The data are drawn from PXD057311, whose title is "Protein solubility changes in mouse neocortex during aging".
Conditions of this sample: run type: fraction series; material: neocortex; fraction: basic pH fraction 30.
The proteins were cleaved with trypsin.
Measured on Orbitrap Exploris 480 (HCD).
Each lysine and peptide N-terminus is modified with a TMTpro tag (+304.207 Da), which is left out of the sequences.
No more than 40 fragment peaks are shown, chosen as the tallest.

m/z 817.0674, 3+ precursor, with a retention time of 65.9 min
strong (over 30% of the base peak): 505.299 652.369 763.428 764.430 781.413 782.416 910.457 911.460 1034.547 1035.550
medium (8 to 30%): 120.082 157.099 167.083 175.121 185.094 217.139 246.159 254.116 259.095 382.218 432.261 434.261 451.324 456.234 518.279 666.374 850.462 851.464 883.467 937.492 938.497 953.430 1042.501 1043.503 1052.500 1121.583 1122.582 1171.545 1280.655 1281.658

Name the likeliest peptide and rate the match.
EAFEEMEGTSPSSPPHSVAR, probability 0.99

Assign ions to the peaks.
120.082: F immonium, 157.099: int SP-CO, 167.083: int SP-H2O, 175.121: y1, 185.094: int SP, 246.159: y2, 259.095: int EE, 382.218: y7^2, 432.261: y4, 434.261: b1, 505.299: b2, 518.279: int PPHSV, 652.369: b3, 666.374: y6, 763.428: y7, 781.413: b4, 782.416: b4 isotope, 850.462: y8, 910.457: b5, 937.492: y9, 1034.547: y10, 1121.583: y11

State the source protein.
Tensin-1 (Tns1, E9Q0S6), residues 1106 to 1125.

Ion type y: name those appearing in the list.
y1, y2, y4, y6, y7, y8, y9, y10 and y11.

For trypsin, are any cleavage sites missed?
No.